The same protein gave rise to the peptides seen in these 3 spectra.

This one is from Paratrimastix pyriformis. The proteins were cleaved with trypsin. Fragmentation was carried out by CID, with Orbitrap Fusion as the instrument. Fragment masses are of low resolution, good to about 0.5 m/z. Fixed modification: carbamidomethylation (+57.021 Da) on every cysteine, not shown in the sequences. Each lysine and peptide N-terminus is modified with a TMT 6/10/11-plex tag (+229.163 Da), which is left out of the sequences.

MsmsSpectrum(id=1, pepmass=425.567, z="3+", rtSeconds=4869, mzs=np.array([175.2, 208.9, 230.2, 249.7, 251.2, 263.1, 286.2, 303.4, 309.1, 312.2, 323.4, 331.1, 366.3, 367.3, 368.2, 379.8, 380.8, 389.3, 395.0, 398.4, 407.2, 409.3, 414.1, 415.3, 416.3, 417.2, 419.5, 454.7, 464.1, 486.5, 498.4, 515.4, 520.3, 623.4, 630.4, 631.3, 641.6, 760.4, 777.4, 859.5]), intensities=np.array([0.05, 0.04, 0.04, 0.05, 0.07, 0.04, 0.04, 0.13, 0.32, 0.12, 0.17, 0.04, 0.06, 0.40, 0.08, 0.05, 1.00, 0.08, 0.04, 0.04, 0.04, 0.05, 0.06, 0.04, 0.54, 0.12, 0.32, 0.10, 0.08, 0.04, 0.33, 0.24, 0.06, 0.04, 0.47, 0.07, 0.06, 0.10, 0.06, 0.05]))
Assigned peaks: 175.2: y1 | 303.4: y2 | 416.3: y3 | 515.4: y4 | 630.4: y5 | 777.4: y6 | 389.3: y6++ | 454.7: y7++ | 367.3: b1 | 498.4: b2 | 323.4: b3++ | 760.4: b4 | 380.8: b4++ | 859.5: b5 | 286.2: y2-NH3 | 398.4: y3-H2O | 419.5: parent-H2O+++ | 368.2: b1 13C | 417.2: y3 13C | 631.3: y5 13C
Likeliest peptide: HMFDVLQR
Est. probability: 0.99

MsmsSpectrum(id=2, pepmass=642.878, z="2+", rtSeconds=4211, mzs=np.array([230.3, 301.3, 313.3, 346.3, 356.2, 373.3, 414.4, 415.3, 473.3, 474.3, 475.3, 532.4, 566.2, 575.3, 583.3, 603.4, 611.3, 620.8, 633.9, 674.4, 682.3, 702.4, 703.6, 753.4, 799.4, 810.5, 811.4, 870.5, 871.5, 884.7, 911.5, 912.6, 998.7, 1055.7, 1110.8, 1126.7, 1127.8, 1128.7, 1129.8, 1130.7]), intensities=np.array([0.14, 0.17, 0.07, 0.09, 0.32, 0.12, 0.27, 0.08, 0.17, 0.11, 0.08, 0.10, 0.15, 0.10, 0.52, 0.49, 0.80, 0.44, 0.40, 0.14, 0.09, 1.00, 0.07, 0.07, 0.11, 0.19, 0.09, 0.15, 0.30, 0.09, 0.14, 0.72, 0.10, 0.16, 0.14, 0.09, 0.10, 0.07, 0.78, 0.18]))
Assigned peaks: 373.3: y3 | 583.3: y5 | 682.3: y6 | 753.4: y7 | 810.5: y8 | 911.5: y9 | 998.7: y10 | 475.3: b3 | 532.4: b4 | 603.4: b5 | 702.4: b6 | 799.4: b7 | 912.6: b8 | 356.2: b2-H2O | 346.3: a2 | 575.3: a5 | 674.4: a6 | 633.9: parent-H2O++ | 811.4: y8 13C
Likeliest peptide: GSTGAVPLPTR
Est. probability: 0.99

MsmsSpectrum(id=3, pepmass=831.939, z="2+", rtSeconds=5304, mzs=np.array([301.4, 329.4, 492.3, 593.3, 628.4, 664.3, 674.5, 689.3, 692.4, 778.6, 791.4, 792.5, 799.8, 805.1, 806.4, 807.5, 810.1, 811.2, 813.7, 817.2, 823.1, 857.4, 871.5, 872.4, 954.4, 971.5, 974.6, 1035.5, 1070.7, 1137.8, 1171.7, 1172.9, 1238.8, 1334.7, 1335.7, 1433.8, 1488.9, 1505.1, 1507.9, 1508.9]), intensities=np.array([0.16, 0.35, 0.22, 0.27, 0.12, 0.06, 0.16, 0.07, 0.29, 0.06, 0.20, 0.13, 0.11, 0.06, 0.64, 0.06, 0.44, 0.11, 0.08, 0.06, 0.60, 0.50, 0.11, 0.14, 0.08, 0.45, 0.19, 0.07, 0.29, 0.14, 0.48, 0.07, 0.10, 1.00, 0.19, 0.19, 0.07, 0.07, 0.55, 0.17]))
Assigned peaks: 689.3: y5 | 857.4: y7 | 971.5: y8 | 1070.7: y9 | 1171.7: y10 | 1334.7: y11 | 329.4: b1 | 492.3: b2 | 593.3: b3 | 692.4: b4 | 806.4: b5 | 974.6: b7 | 1137.8: b8 | 1238.8: b9 | 1488.9: b11 | 954.4: y8-NH3 | 674.5: b4-H2O | 301.4: a1 | 664.3: a4 | 778.6: a5 | 823.1: parent-H2O++ | 807.5: b5 13C | 1172.9: y10 13C | 1335.7: y11 13C
Likeliest peptide: VYTVNPAYTYSR
Est. probability: 0.99

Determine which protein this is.
HECT E3 ubiquitin ligase (PAPYR_1323, A0ABQ8UTH5).